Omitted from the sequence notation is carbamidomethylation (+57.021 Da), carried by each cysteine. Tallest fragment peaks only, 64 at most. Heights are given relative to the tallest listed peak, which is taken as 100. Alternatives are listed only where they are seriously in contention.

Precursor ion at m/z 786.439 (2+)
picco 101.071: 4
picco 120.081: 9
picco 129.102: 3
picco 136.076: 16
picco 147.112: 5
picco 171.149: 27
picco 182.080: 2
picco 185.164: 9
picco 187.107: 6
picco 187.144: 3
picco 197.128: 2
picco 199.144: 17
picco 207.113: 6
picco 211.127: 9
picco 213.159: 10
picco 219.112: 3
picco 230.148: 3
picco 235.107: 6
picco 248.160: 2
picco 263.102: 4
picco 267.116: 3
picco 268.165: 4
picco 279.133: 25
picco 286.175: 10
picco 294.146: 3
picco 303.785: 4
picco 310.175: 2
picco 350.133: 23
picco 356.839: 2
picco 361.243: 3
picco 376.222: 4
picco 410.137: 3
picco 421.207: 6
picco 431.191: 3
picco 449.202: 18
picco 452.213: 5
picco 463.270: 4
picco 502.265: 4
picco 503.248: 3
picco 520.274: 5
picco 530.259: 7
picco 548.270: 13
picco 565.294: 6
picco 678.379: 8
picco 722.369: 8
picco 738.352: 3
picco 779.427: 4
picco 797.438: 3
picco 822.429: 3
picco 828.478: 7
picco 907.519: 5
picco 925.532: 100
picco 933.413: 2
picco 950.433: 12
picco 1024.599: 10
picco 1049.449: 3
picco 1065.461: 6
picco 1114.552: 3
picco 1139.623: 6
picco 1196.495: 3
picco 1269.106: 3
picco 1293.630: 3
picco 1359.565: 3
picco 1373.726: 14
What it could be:
1. VVSFDVPPQEILTK: 0.99
PTMs: none
Elemental formula: C73H118N16O22
Theoretical neutral mass: 1570.8607 Da
Bonds covered: 9 of 13
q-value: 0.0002
Assigned peaks:
picco 101.071: 4 (Q immonium)
picco 120.081: 9 (F immonium)
picco 129.102: 3 (y1-H2O)
picco 136.076: 16 (none)
picco 147.112: 5 (y1)
picco 171.149: 27 (a2)
picco 182.080: 2 (none)
picco 185.164: 9 (none)
picco 187.107: 6 (internal VS)
picco 187.144: 3 (none)
picco 197.128: 2 (internal VP)
picco 199.144: 17 (b2)
picco 207.113: 6 (internal SF-CO)
picco 211.127: 9 (none)
picco 213.159: 10 (none)
picco 219.112: 3 (none)
picco 230.148: 3 (y2-H2O)
picco 235.107: 6 (internal SF)
picco 248.160: 2 (y2)
picco 263.102: 4 (internal FD)
picco 267.116: 3 (none)
picco 268.165: 4 (b3-H2O)
picco 279.133: 25 (none)
picco 286.175: 10 (b3)
picco 294.146: 3 (none)
picco 303.785: 4 (none)
picco 310.175: 2 (none)
picco 350.133: 23 (internal SFD)
picco 356.839: 2 (none)
picco 361.243: 3 (y3)
picco 376.222: 4 (none)
picco 410.137: 3 (none)
picco 421.207: 6 (none)
picco 431.191: 3 (none)
picco 449.202: 18 (internal VSFD)
picco 452.213: 5 (internal PPQE)
picco 463.270: 4 (y8^2+)
picco 502.265: 4 (none)
picco 503.248: 3 (none)
picco 520.274: 5 (a5)
picco 530.259: 7 (b5-H2O)
picco 548.270: 13 (b5)
picco 565.294: 6 (internal PPQEI)
picco 678.379: 8 (internal PPQEIL)
picco 722.369: 8 (none)
picco 738.352: 3 (none)
picco 779.427: 4 (none)
picco 797.438: 3 (none)
picco 822.429: 3 (none)
picco 828.478: 7 (y7)
picco 907.519: 5 (y8-H2O)
picco 925.532: 100 (y8)
picco 933.413: 2 (none)
picco 950.433: 12 (none)
picco 1024.599: 10 (y9)
picco 1049.449: 3 (none)
picco 1065.461: 6 (none)
picco 1114.552: 3 (none)
picco 1139.623: 6 (y10)
picco 1196.495: 3 (none)
picco 1269.106: 3 (none)
picco 1293.630: 3 (none)
picco 1359.565: 3 (none)
picco 1373.726: 14 (y12)

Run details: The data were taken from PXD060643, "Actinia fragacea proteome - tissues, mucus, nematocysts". Source organism: Actinia fragacea. Protease for the digest: trypsin. Instrument = Q Exactive HF.